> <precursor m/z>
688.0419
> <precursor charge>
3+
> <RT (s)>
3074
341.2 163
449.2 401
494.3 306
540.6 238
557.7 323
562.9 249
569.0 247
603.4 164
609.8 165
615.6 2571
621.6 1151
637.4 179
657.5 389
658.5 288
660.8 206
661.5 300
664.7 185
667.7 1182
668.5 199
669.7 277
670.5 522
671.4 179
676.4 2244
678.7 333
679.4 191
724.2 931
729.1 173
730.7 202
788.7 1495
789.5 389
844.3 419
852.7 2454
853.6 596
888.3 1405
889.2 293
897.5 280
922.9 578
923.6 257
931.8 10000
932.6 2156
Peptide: AESAQELGLEVLAEKHPLK
Match confidence: 0.90
Chemical formula: C91H152N24O30; Theoretical neutral mass: 2061.1106 Da; Precursor mass error: -3.3 ppm; Intensity explained: 52%; Bond coverage: 7 of 18; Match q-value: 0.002; Neutral mass: 2061.104 Da
Peak identities:
494.3 → y4
667.7 → y12²⁺
724.2 → y13²⁺
788.7 → y14²⁺
852.7 → y15²⁺
888.3 → y16²⁺
931.8 → y17²⁺

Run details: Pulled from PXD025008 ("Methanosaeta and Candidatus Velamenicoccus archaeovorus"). Sample conditions: run type: fraction series; organism: Methanosaeta and Candidatus Velamenicoccus archaeovorus (enrichment culture); material: cells; medium: methanogenic medium with limonene as carbon source; fraction: gel slice 10. enzyme=trypsin. Measured on LTQ Orbitrap Velos (CID). Fragment masses are of low resolution, good to about 0.5 m/z.